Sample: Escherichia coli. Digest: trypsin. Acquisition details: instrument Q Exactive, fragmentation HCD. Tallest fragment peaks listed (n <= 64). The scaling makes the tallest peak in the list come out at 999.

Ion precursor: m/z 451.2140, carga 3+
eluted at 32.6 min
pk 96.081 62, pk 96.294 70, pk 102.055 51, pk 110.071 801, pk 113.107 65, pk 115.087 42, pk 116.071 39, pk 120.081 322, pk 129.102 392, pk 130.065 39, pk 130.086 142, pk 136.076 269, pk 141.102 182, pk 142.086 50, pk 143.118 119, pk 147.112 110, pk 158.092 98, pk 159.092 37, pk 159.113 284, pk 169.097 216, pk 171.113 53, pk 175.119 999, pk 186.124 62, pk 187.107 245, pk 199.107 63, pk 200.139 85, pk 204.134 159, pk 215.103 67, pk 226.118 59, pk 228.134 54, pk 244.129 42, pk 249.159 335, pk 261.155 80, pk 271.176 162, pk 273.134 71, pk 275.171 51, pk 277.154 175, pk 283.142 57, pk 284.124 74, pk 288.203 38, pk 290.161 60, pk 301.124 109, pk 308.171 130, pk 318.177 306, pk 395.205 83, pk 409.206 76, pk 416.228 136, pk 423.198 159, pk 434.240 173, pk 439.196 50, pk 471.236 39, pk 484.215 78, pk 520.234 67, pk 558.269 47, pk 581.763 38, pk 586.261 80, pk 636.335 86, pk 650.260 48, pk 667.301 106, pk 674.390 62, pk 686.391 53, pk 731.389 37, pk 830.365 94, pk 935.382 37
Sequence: VDGLHYFSD[Carbamidomethyl]NK (favoured)
Observed mass: 1350.620 Da
Ions assigned:
147.112	y1
261.155	y2
520.234	y4
667.301	y5
830.365	y6
484.215	y7++
215.103	b2
129.102	y1-H2O
130.086	y1-NH3
187.107	a2
244.129	a3
308.171	int. GLH
423.198	int. DGLH
471.236	int. GLHY
110.071	imm. H
120.081	imm. F
136.076	imm. Y